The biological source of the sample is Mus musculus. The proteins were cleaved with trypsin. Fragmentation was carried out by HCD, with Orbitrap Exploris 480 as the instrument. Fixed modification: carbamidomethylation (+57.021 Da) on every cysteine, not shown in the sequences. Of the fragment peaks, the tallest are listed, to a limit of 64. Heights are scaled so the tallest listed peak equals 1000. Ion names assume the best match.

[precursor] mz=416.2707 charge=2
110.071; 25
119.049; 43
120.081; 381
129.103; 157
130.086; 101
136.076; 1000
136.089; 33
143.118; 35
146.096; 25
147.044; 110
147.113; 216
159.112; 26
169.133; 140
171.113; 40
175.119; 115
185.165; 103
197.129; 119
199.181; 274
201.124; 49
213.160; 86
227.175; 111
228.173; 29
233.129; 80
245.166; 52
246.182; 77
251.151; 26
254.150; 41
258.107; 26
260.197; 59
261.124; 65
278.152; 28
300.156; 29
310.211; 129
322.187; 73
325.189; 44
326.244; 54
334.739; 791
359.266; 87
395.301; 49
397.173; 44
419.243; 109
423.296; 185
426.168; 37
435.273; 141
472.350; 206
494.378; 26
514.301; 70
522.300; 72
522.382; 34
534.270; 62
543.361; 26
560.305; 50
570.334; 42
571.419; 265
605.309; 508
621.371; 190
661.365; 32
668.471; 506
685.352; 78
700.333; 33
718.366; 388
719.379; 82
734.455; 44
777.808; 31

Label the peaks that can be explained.
y1 +K 147.113, y2 +V 246.182, y3 +L 359.266, y4 +L 472.350, y5 +V 571.419, y6 +P 668.471, y6²⁺ 334.739, b2 +YP 261.124, y1-H2O 129.103, y1-NH3 130.086, y2-H2O 228.173, a2 233.129, int(PV-CO) 169.133, int(VL-CO) 185.165, int(PV) 197.129, int(LL-CO) 199.181, int(VL) 213.160, int(LL) 227.175, int(PVL) 310.211, int(VLL) 326.244, int(PVLL) 423.296, Imm-Y 136.076

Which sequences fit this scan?
YPVLLVK (confidence 99%)

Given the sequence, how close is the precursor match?
Referenced to the computed m/z of 416.2706, the error is +0.3 ppm.